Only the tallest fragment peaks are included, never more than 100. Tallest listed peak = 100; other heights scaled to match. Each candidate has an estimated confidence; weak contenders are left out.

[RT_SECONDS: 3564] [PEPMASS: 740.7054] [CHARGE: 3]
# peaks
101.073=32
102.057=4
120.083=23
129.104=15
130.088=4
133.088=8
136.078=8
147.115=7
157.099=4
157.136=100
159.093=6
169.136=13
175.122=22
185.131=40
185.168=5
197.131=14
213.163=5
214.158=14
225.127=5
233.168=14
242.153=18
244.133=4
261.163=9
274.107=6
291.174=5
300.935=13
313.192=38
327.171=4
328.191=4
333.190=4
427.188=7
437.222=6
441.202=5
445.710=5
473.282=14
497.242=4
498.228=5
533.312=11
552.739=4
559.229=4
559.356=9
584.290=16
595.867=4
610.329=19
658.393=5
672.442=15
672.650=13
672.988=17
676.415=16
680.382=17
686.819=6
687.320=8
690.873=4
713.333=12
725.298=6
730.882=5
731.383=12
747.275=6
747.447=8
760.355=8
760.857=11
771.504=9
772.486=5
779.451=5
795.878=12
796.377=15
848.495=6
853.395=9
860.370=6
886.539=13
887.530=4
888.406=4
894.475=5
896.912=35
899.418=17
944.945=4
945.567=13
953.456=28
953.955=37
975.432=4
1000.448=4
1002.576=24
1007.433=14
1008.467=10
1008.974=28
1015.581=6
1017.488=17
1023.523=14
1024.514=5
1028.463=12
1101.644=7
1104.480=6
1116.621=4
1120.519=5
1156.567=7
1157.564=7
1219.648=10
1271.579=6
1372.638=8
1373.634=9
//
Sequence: VGGIM[+15.9949]HC[+57.0215]FGETEDVLAEVLK (0.90)
Elemental formula: C96H154N24O32S2; Error: +15.4 ppm; Explained intensity: 13%; Bond coverage: 9 of 19; Measured neutral mass: 2219.094 Da; Residues the ladder does not order: V1-G2, G3-G9, A16-L19
Peak annotations:
mz,ion
102.057,imm(E)
120.083,imm(F)
129.104,a2
130.088,y1-NH3
147.115,y1
157.099,b2
552.739,b10++
559.356,y5
672.442,y6
725.298,b13++
771.504,y7
796.377,y14-H2O++
886.539,y8
975.432,b9
1015.581,y9
1104.480,b10
1116.621,y10
Another precursor seems to contribute: AIQLSNAFTDKEWEFFDR, charge 3, m/z 739.70; its peaks: y1 175.122, b2 185.131, b3 313.192, y3 437.222, y4 584.290, y5 713.333, y6 899.418, y7 1028.463, y8 1156.567, y9 1271.579, y10 1372.638

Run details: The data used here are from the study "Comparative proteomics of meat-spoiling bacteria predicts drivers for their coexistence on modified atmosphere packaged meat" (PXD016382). The sample: material: bacterial cells; medium: meat simulation medium; time: exponential growth phase. The protease used was trypsin. Spectra from Q Exactive HF-X, fragmentation method HCD.